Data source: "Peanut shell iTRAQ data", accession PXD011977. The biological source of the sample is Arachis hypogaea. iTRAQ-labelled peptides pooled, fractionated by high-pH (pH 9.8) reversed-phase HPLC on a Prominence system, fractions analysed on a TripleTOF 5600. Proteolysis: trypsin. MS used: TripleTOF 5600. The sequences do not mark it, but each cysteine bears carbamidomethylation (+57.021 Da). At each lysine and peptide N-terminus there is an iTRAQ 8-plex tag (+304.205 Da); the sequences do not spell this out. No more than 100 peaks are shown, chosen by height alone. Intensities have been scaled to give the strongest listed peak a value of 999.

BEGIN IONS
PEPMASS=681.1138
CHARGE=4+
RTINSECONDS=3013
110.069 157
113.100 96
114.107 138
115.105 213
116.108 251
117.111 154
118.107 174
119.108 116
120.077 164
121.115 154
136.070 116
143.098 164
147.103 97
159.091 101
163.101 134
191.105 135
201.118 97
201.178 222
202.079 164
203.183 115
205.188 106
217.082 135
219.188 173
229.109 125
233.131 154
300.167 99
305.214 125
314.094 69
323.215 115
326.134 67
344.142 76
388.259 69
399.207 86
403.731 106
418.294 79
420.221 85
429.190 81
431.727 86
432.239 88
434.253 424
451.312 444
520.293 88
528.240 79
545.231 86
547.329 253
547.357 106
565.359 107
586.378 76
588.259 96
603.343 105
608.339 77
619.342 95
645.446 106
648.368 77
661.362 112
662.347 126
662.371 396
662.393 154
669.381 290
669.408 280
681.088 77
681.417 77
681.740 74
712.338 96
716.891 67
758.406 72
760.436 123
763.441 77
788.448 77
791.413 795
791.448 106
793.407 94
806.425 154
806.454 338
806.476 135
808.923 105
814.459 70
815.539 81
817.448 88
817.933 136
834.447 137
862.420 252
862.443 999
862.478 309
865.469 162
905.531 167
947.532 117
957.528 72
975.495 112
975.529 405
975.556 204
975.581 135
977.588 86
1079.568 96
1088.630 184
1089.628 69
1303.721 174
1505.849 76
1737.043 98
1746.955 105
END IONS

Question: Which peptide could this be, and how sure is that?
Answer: EIDEALLNSEVDIAVHSMK
How sure: 0.99
Could also be: none in contention

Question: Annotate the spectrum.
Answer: b(5) at 862.443, b(4) at 791.413, y(1) at 451.312, b(1) at 434.253, b(6) at 975.529, b(3) at 662.371, y(4) at 806.454, y(3) at 669.381, b(2) at 547.329, reporter at 116.108, reporter at 115.105, b(7) at 1088.630, reporter at 118.107, y(9) at 1303.721, y(5) at 905.531, y(13)-NH3²⁺ at 865.469, immonium H at 110.069, reporter at 121.115, reporter at 117.111, reporter at 114.107, a(5) at 834.447, int SE at 217.082, cleaved tag at 305.214, a(6) at 947.532, reporter at 119.108, y(4)²⁺ at 403.731, y(13) at 1746.955, y(12)-NH3²⁺ at 808.923, y(17)-NH3²⁺ at 1079.568, y(4)-H2O at 788.448, b(6)-H2O at 957.528, b(7) 13C at 1089.628, y(10)²⁺ at 716.891

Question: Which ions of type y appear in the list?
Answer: y1, y3, y4, y5, y9, y10 and y13.

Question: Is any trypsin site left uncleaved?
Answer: No missed cleavages.

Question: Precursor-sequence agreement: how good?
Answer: Compared with the calculated m/z (681.1202), the error amounts to -9.4 ppm.